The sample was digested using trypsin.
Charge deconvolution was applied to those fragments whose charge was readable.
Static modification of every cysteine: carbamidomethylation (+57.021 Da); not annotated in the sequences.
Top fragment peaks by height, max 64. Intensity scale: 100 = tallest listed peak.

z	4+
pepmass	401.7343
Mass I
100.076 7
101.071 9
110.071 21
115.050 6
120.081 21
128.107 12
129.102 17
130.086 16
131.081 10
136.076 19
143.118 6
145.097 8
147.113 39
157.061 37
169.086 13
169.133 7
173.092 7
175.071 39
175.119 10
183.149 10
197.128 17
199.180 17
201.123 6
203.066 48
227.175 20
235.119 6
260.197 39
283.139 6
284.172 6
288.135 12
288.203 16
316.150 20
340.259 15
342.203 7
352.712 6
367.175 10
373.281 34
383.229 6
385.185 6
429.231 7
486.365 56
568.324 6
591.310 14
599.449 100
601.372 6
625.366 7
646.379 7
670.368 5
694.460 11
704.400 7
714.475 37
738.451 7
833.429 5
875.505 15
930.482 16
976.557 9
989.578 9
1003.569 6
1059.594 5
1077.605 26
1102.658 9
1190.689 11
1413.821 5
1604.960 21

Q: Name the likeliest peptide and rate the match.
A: ATQIITTHIDILHK - 99%

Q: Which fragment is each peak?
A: 147.11: y(1), 1077.61: y(9), 110.07: imm(H), 129.10: y(1)-H2O, 130.09: y(1)-NH3, 875.51: y(7), 1190.69: y(10), 976.56: y(8), 101.07: imm(Q), 145.10: a(2), 625.37: y(5), 738.45: y(6), 173.09: b(2), 283.14: b(3)-H2O, 284.17: y(2), 1059.59: y(9)-H2O, 1413.82: y(12)-H2O